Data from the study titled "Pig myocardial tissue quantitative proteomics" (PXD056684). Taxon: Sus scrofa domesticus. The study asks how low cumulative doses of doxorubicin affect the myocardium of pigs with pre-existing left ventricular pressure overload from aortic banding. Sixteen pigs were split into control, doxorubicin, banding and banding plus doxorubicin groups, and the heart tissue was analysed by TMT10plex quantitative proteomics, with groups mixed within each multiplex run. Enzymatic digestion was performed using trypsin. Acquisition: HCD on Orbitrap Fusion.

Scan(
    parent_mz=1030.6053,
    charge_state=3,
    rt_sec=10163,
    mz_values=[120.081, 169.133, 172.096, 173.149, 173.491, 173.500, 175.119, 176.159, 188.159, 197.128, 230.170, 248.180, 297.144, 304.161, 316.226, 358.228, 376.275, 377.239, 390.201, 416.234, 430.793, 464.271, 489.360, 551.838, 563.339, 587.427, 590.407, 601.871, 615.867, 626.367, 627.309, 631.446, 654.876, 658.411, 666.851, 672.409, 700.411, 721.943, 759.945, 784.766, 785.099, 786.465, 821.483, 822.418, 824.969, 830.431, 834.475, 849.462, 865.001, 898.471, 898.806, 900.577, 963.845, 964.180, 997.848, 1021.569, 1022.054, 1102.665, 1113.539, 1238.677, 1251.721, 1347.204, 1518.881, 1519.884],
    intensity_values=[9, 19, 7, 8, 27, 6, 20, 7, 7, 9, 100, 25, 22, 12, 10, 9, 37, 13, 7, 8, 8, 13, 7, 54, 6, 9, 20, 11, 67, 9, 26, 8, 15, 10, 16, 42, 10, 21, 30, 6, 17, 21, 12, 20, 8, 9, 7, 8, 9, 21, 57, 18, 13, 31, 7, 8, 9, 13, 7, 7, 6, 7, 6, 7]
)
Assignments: 175.119: y1 +R, 304.161: y2 +E, 627.309: y5 +PPE, 1251.721: y9, 626.367: y9 2+, 654.876: y10 2+ +G, 1518.881: y12 +PL, 759.945: y12 2+, 587.427: b1 +(tmt)-K(tmt), 1102.665: b6, 551.838: b6 2+, 615.867: b7 2+ +Q, 672.409: b8 2+ +L, 721.943: b9 2+ +V, 786.465: b10 2+ +E, 865.001: y14-H2O 2+, 230.170: whole tag, 1519.884: y12 isotope
Peptide: (tmt)-K(tmt)MGLVDQLVEPLGPGLK(tmt)PPEER
Match confidence: high, 99%
Formula: C131[13C]12H240N31[15N]3O38S
Precursor error: +0.4 ppm
Backbone bonds with an ion: 11 of 21
Neutral mass: 3088.794 Da
Apparently also in the isolation window: (tmt)-FSVSGDYQLEDTLK(tmt), 2+, precursor 1030.55. Ions: 376.275: y1, 464.271: b2, 489.360: y2, 563.339: b3, 590.407: y3, 822.418: b6, 834.475: y5, 1113.539: b8, 1238.677: y8